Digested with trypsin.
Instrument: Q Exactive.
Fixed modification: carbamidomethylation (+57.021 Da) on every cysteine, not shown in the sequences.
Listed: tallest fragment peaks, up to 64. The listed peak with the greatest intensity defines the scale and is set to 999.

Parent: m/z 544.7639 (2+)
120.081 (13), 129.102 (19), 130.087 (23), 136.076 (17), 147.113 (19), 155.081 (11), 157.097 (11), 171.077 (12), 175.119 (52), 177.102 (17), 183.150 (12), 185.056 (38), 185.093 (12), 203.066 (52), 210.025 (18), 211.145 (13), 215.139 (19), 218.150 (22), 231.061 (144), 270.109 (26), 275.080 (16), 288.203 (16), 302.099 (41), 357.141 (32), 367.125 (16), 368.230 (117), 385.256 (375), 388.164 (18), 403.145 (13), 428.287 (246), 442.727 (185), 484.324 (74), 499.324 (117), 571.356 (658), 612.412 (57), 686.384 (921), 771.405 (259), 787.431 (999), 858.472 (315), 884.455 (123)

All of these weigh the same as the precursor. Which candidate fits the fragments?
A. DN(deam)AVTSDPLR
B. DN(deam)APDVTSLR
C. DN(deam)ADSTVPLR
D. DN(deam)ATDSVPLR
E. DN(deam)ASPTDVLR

DN(deam)ATDSVPLR, listed as D.

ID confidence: 98%
Peak annotations: 175.119: y1; 183.150: int. PL-CO; 203.066: a2; 211.145: int. PL; 231.061: b2; 288.203: y2; 302.099: b3; 368.230: y3-NH3; 385.256: y3; 403.145: b4; 484.324: y4; 571.356: y5; 686.384: y6; 787.431: y7; 858.472: y8